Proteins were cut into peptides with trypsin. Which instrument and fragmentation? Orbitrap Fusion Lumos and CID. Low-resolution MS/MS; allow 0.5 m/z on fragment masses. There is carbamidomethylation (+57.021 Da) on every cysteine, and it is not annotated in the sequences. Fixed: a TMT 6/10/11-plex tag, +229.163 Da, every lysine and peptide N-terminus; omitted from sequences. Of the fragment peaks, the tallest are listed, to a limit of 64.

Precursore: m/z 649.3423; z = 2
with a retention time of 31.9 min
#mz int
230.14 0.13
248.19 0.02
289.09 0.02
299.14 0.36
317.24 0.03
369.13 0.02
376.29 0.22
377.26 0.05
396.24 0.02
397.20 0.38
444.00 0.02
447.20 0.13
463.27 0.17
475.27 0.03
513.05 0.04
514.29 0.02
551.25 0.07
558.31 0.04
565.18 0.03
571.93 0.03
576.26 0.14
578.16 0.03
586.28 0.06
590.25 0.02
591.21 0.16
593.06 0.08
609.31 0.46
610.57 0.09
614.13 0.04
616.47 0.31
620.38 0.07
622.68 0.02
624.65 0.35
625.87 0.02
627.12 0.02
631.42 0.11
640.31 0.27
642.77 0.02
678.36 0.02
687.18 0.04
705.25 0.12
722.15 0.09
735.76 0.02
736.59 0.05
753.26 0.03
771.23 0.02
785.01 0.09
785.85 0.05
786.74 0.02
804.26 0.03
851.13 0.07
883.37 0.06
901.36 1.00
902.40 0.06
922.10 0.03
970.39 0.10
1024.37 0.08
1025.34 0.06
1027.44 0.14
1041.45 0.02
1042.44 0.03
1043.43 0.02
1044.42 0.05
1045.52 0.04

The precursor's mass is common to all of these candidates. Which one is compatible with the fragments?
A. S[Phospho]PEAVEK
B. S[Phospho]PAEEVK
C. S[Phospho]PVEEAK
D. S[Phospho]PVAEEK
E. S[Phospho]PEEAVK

Answer: C
Per candidate, the matched b and y ions number 5 for A, 7 for B, 11 for C, 7 for D and 6 for E.

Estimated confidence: confident
Fragment assignments: 369.13 [a1]; 376.29 [y1]; 377.26 [y1 13C]; 396.24 [b2-98]; 397.20 [b1]; 447.20 [y2]; 558.31 [y3-18]; 565.18 [a3]; 576.26 [y3]; 593.06 [b3]; 640.31 [precursor-18^2]; 687.18 [y4-18]; 705.25 [y4]; 722.15 [b4]; 753.26 [b5-98]; 804.26 [y5]; 851.13 [b5]; 883.37 [y6-18]; 901.36 [y6]; 902.40 [y6 13C]